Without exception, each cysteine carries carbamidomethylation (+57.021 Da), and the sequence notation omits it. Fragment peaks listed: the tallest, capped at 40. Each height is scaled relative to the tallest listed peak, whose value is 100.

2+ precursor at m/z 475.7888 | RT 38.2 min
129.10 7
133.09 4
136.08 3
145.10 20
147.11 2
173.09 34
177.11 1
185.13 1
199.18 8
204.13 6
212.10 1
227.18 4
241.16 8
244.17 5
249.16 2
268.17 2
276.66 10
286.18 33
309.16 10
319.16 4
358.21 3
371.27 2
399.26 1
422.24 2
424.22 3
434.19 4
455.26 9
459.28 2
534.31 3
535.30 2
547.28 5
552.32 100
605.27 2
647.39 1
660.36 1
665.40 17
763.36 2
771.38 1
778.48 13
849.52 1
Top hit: TALLPPNPK, firm, 99%
PTMs: none
Theoretical neutral mass: 949.5597 Da
Precursor error: +3.6 ppm
Matched intensity: 84%
Backbone bonds with an ion: 8 of 8
Taxon: Homo sapiens
Observed mass: 949.563 Da
Stretches of unproven order: none
Fragment matches:
mz,ion
129.10,y1-H2O
145.10,a2
147.11,y1
173.09,b2
185.13,internal AL
199.18,internal LL-CO
212.10,internal PN
227.18,internal LL
244.17,y2
268.17,b3-H2O
276.66,y5++
286.18,b3
309.16,internal PPN
358.21,y3
371.27,a4
399.26,b4
422.24,internal LPPN
455.26,y4
552.32,y5
665.40,y6
778.48,y7
849.52,y8

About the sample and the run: Species sampled: Homo sapiens. The method of fragmentation was HCD.